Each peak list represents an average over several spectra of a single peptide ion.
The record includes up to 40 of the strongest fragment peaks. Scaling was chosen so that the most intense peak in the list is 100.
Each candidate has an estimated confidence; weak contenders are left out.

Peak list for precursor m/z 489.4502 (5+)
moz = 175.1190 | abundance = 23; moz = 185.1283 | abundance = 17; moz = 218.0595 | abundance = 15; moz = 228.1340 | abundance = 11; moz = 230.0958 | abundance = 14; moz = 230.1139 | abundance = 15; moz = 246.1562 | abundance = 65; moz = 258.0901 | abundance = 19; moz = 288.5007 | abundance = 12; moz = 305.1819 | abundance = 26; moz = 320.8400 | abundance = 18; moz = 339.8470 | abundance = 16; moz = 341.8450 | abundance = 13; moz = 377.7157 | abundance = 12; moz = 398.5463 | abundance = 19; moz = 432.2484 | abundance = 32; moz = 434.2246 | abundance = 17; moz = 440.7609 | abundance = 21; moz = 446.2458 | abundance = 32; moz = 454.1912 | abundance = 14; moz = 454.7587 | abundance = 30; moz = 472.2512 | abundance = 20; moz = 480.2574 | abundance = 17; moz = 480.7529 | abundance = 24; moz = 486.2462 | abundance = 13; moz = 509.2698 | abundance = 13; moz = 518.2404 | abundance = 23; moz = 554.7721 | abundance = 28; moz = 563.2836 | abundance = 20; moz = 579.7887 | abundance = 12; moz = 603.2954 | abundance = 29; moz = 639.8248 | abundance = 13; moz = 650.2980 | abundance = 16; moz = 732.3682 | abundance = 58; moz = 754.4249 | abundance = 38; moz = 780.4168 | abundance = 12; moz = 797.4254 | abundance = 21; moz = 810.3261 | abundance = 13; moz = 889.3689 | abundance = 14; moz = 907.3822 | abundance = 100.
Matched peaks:
| m/z | ion |
|---|---|
| 305.18 | y3 +GTK |
| 434.22 | y4 +E |
| 650.30 | y6 +SE |
| 810.33 | y7 +C(+57.02) |
| 907.38 | y8 +P |
| 454.19 | y8++ |
| 518.24 | y9++ +K |
| 603.30 | y11++ +GI |
| 454.76 | b7++ |
| 889.37 | y8-H2O |
| 754.42 | b6-NH3 |
| 377.72 | b6-NH3++ |
| 446.25 | b7-NH3++ |
| 554.77 | b9-NH3++ |
| 639.82 | b11-NH3++ |
| 218.06 | int C(+57.02)G |
| 228.13 | int GIG |
| 230.10 | int PC(+57.02)-CO |
| 258.09 | int PC(+57.02) |
Peptide call: KIRFPEHC(+57.02)GIGIKPC(+57.02)SEEGTK (0.90)
Calculated monoisotopic mass: 2442.2148 Da
Matched intensity: 50%
Bond coverage: 8 of 20
Taxon: Escherichia coli
Stretches of unproven order: K1-H7, C8-I10, G11-I12, S16-E17, G19-K21

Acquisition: The biological source of the sample is Escherichia coli. Method used for fragmentation: HCD.